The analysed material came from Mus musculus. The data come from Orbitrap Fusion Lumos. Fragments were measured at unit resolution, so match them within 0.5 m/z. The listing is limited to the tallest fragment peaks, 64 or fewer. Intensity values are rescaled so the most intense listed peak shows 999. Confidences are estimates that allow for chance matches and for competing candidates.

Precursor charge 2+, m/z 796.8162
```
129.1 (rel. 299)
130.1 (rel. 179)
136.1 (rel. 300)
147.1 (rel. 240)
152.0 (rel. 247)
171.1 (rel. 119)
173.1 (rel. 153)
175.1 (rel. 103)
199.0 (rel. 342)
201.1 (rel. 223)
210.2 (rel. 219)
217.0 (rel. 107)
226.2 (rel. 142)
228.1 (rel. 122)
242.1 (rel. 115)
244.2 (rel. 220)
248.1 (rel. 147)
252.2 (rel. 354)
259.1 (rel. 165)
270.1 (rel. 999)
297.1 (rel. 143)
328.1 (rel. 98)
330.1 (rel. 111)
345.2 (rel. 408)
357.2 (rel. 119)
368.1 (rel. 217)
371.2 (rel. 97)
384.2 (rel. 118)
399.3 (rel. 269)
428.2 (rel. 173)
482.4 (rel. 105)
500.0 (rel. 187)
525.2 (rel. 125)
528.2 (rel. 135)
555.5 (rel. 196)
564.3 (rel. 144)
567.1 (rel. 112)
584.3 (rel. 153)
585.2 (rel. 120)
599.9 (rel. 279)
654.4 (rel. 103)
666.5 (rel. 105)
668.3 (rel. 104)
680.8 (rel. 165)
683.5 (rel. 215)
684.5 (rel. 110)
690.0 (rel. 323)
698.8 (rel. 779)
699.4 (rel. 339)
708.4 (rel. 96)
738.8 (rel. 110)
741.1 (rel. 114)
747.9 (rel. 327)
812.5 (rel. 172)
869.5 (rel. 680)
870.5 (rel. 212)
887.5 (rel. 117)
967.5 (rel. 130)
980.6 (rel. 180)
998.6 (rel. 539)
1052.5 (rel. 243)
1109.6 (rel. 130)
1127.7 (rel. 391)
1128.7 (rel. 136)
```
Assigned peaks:
  270.1 b3-H3PO4+
  869.5 y8-H3PO4+
  998.6 y9-H3PO4+
  345.2 y3+
  1127.7 y10-H3PO4+
  199.0 b2-H3PO4+
  747.9 precursor-H3PO4++
  129.1 y1-H2O+
  399.3 b4-H3PO4+
  147.1 y1+
  368.1 b3+
  683.5 y6-H3PO4+
  870.5 y8-H3PO4+ 13C
  500.0 y9-H3PO4++
  428.2 y4-H3PO4+
  812.5 y7-H3PO4+
  584.3 y5-H3PO4+
  248.1 y2+
  297.1 b2+
  1128.7 y10-H3PO4+ 13C
  528.2 b5-H3PO4+
  967.5 y8+
  684.5 y6-H3PO4+ 13C
Candidates, best first:
- S(ph)EAEEGEVRT(ph)PTK	0.99
Mods: phosphorylation on S1 and phosphorylation on T10 | Calculated mass: 1591.6168 Da | Precursor error: +0.6 ppm | Bond coverage: 6 of 12 | Source protein: Band 4.1-like protein 1 (Epb41l1, Q9Z2H5) | Position in protein: 466-478 | Measured neutral mass: 1591.618 Da